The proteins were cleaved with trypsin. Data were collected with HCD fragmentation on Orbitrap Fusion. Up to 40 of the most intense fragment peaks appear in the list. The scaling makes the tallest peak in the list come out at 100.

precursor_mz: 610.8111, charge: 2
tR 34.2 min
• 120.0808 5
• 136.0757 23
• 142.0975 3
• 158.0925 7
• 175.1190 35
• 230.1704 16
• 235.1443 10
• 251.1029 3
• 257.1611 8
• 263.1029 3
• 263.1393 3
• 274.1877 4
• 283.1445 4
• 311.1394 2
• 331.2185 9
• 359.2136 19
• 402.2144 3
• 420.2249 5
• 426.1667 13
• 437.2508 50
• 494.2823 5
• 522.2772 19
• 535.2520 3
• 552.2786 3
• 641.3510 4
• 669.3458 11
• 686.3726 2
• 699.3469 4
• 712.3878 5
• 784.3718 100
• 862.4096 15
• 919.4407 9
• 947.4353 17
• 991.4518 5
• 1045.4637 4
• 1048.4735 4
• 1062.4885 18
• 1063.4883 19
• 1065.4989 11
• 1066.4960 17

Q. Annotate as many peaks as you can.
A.
ion	m/z
immonium F	120.0808
immonium Y	136.0757
y1-NH3	158.0925
y1	175.1190
whole tag	230.1704
int YV-CO	235.1443
y2-NH3	257.1611
int FD	263.1029
int YV	263.1393
y2	274.1877
int YF-CO	283.1445
int YF	311.1394
a1	331.2185
b1	359.2136
y3-NH3	420.2249
int YFD	426.1667
y3	437.2508
a2	494.2823
b2	522.2772
y4-NH3	535.2520
y4	552.2786
a3	641.3510
b3	669.3458
y5	699.3469
b4	784.3718
y6	862.4096
a5	919.4407
b5	947.4353

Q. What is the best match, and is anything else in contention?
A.
* (+229.16)-EYFDYVR: secure

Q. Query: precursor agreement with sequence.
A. m/z (calc) = 610.8111; error = 0.0 ppm.

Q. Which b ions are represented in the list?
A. b1, b2, b3, b4 and b5.

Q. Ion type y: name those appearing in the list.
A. y1, y2, y3, y4, y5 and y6.

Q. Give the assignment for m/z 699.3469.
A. Ion: y5. m/z: 699.3469. Corresponds to the last 5 residues (FDYVR), charge 1+.